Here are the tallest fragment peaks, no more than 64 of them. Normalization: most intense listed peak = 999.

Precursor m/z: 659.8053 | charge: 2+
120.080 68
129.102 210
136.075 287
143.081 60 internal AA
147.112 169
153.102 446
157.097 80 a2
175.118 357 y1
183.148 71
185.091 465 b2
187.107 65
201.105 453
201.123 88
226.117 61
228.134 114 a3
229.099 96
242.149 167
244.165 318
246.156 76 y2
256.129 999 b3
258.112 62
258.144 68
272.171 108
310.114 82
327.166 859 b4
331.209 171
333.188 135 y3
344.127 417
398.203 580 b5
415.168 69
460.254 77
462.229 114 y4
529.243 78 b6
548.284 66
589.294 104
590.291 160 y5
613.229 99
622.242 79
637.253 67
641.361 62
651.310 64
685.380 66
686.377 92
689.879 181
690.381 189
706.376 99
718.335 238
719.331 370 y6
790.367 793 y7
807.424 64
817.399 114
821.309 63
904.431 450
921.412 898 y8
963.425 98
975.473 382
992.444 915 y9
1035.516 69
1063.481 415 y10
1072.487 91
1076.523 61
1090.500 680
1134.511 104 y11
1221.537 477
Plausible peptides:
1. (+42.01)-AAAAAMAEQESAR (99%)
Modified residues: acetylation on the N-terminus; Chemical formula: C52H87N17O21S; Theoretical neutral mass: 1317.5983 Da; Mass error: -1.7 ppm; Share of listed intensity explained: 50%; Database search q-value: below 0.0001; Source protein: Golgi to ER traffic protein 4 homolog (GET4, Q7L5D6); Location: 2-14; Species: Homo sapiens; Observed mass: 1317.596 Da; Order taken from the database: A1-A2

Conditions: Sample from Homo sapiens. Label-free quantitative proteomics of organelle (mitochondria)-enriched fractions of retinal pigment epithelium from human donor eyes, comparing donors without AMD (Minnesota Grading System stage 1) with donors with early AMD (stage 2). The aim is to find dysregulation of the RPE mitochondrial proteome during the transition from healthy aging to early AMD. Conditions of this sample: material: retinal pigment epithelium, organelle-enriched fraction; clinical group: early AMD (Minnesota Grading System stage 2). Proteins were cut into peptides with trypsin. Measured on Orbitrap Fusion Lumos.